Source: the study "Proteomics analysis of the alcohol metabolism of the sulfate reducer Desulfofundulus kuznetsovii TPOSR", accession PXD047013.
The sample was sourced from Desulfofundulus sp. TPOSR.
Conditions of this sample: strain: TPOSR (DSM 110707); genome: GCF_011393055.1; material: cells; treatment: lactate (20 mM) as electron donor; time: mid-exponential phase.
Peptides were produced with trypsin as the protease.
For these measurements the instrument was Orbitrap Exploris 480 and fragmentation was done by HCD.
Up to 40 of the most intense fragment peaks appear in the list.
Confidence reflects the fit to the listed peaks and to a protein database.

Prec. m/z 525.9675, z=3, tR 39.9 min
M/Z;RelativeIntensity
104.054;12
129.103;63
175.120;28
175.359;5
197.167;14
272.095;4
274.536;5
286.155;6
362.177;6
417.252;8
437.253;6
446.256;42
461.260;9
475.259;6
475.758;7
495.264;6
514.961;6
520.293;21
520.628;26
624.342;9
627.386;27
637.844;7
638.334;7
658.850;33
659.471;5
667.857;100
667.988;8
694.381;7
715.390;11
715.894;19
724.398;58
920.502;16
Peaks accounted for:
y1+ +R: 175.120
y3+ +LE: 417.252
y5+ +PI: 627.386
y11++: 624.342
y12++ +S: 667.857
y13++ +I: 724.398
b7++: 362.177
b9++ +LL: 475.259
y2-H2O+: 286.155
y12-H2O++: 658.850
y13-H2O++: 715.390
y13-NH3++: 715.894
p-NH3+++: 520.293
b9++ M+1: 475.758
p-NH3+++ M+1: 520.628
Potential peptides: {"KISAVADLLPILER with a calcium ion in place of two protons (+37.947 Da) (unlocalised)": "90%"}
Precursor neutral mass: 1574.881 Da